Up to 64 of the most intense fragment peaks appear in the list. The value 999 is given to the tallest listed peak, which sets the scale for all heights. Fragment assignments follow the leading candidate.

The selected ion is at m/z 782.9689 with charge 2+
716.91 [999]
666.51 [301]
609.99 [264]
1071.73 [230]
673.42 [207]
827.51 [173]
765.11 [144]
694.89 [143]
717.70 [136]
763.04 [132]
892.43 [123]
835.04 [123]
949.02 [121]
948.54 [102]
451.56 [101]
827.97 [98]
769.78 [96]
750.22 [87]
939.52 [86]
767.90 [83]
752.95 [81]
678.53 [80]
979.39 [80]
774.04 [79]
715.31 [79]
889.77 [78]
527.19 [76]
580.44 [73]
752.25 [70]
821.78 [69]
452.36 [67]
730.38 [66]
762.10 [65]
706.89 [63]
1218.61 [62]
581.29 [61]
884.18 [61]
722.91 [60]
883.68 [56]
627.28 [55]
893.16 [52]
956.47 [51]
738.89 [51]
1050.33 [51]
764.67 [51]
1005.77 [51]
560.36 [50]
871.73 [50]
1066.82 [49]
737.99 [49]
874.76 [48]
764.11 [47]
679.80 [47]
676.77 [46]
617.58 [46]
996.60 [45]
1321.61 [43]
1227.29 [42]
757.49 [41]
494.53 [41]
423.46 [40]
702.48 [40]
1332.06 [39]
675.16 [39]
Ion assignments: y8 = 892.43 | b3 +(tmtpro)-AAI = 560.36 | b4 +L = 673.42 | b6 +PT = 871.73 | b8 +SI = 1071.73 | b9 +F = 1218.61 | p-H2O++ = 774.04
Top hit: (tmtpro)-AAILPTSIFLTN (fairly high)
Modifications: a TMTpro tag on the N-terminus | Chemical formula: C67[13C]7H122N14[15N]2O20 | Bonds covered: 5 of 11 | Source protein: Protein arginine N-methyltransferase 5 (Prmt5, Q8CIG8) | Residues: 228-239 | Observed mass: 1563.923 Da | Order taken from the database: A1-I3, P5-T6, S7-I8, L10-N12

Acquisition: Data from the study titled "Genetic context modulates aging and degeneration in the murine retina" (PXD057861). This sample is of Mus musculus origin. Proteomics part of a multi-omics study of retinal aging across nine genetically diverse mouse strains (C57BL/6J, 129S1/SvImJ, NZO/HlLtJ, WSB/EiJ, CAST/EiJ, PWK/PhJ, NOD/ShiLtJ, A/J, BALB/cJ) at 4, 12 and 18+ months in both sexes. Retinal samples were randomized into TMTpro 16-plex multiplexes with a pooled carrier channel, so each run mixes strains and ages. Sample conditions: material: retina; mixed conditions: nine mouse strains at 4, 12 and 18 months, both sexes, plus pooled carrier channel. Protease for the digest: trypsin. MS2 spectra: CID, acquired on Orbitrap Eclipse. MS2 resolution: low (0.5 m/z tolerance).